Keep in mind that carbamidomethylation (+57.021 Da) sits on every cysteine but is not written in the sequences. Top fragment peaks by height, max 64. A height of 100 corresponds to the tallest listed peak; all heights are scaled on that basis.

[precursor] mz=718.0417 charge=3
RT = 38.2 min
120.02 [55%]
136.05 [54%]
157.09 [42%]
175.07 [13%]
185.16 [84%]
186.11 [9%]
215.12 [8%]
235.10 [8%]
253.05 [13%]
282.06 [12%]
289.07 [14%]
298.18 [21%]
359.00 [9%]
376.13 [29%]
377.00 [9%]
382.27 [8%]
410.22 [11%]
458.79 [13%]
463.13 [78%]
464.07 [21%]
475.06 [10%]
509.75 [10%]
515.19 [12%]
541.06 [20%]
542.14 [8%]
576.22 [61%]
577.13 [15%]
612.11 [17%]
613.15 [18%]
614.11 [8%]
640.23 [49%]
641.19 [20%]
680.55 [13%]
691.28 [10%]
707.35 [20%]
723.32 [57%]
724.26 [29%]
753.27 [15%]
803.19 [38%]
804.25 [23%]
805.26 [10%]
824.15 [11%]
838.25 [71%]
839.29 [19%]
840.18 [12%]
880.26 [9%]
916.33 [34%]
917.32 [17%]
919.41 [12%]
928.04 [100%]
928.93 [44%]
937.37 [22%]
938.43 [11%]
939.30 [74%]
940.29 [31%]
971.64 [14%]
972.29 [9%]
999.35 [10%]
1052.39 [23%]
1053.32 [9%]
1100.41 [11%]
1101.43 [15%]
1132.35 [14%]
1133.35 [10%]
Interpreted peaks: 175.07 y1+; 289.07 y2+; 376.13 y3+; 463.13 y4+; 576.22 y5+; 723.32 y6+; 838.25 y7+; 939.30 y8+; 1052.39 y9+; 928.04 y17++; 185.16 b2+; 298.18 b3+; 707.35 b8+; 937.37 b10+; 1100.41 b11+; 359.00 y3-NH3+; 157.09 a2+; 120.02 immonium F; 136.05 immonium Y; 377.00 y3+ isotope; 464.07 y4+ isotope; 577.13 y5+ isotope; 724.26 y6+ isotope; 839.29 y7+ isotope; 938.43 b10+ isotope; 940.29 y8+ isotope; 1053.32 y9+ isotope
Interpretation: AIIPPSGAMVYITDFISSNR
Confidence in the match: near certain
Alternatives: -
Calculated mass: 2151.1034 Da
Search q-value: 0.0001
Measured neutral mass: 2151.103 Da

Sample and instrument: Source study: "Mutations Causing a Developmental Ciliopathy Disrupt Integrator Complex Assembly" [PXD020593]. Species listed for the study: Drosophila melanogaster and Homo sapiens. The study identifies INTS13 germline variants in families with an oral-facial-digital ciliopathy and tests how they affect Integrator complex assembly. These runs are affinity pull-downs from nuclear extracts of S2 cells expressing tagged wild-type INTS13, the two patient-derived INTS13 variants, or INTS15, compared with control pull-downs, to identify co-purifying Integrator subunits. The protein sample was treated with trypsin for digestion. The instrument was Orbitrap Fusion. Fragment masses are of low resolution, good to about 0.5 m/z.